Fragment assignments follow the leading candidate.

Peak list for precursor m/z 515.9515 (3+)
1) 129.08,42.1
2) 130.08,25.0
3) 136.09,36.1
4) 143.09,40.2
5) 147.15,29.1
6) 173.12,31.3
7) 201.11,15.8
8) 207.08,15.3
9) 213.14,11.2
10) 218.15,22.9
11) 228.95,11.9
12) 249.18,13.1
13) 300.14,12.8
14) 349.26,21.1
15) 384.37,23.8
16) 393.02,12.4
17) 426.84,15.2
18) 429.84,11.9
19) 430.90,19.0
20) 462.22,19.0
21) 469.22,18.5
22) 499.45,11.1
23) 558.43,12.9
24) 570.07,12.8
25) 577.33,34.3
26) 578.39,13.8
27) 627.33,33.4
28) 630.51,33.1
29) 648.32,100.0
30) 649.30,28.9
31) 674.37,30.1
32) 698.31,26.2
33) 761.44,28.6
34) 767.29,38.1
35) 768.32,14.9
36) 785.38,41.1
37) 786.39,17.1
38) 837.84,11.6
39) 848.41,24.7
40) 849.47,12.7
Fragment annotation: y1 = 147.15; y2 = 218.15; y3 = 349.26; y4 = 462.22; y5 = 577.33; y6 = 648.32; y7 = 761.44; y8 = 848.41; b2++ = 143.09; b4 = 469.22; b6 = 627.33; b7 = 698.31; b8 = 785.38; y1-H2O = 129.08; y2-NH3 = 201.11; b8-H2O++ = 384.37; y5 isotope = 578.39; y6 isotope = 649.30; b8 isotope = 786.39; y8 isotope = 849.47
Sequences that fit: {"QRAITGASLADIMAK": "95%"}
Mods: none
Formula: C65H116N20O21S
Bond coverage: 11 of 14
Source protein: Large ribosomal subunit protein eL24 (Rpl24, Q8BP67)
Position in protein: 79-93
Taxon: Mus musculus
Neutral mass: 1544.833 Da
Stretches of unproven order: Q1-R2, A3-I4, T5-G6

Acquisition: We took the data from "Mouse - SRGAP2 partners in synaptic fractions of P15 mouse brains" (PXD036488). This sample is of Mus musculus origin. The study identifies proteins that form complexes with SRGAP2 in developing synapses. Sample details: strain: Swiss; material: brain synaptic membrane fraction; time: postnatal day 15; extract: co-immunoprecipitation, on-bead tryptic digest. The peptides result from digestion with trypsin. Instrument and fragmentation method: Orbitrap Fusion, HCD. Expect fragment mass errors of up to 0.5 m/z.